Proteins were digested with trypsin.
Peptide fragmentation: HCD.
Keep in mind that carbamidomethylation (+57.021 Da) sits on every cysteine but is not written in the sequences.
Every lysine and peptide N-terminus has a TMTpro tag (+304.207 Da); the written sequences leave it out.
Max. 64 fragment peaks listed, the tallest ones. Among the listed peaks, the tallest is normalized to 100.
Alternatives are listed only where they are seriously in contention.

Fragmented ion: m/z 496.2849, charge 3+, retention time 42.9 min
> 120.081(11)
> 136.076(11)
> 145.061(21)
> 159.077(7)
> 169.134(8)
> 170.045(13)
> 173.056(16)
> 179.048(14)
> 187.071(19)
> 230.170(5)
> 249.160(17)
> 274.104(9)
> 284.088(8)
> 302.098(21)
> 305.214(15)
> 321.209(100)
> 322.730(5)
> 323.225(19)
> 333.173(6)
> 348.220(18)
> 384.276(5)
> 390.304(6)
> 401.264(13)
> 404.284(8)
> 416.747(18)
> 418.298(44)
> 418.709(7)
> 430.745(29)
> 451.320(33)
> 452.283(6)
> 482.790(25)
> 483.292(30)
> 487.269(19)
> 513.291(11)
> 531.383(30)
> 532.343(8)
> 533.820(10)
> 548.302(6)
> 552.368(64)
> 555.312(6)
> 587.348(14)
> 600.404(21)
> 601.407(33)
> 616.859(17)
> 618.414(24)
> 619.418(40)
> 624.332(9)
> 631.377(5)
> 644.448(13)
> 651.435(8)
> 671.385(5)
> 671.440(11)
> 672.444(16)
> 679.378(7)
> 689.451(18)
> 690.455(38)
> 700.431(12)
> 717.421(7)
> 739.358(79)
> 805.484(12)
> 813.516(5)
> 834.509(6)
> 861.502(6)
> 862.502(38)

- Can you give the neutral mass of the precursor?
  Mass (neutral) 1485.833 Da, computed as (m/z − 1.00728) × 3.

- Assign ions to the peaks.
  451.320 -> y1 +K, 552.368 -> y2 +T, 651.435 -> y3 +V, 452.283 -> b1 +F, 624.332 -> b3 +GD, 739.358 -> b4 +D, 120.081 -> Imm-F, 305.214 -> cleaved tag

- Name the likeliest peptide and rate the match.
  FGDDPVTK
P(correct): 0.99
Other candidates: none in contention

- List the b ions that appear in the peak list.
  b1, b3 and b4.

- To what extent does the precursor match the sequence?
  +0.3 ppm, based on a calculated m/z of 496.2848.

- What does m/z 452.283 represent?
  Peak at m/z 452.283, assigned b1: the first residue (F), charge 1+.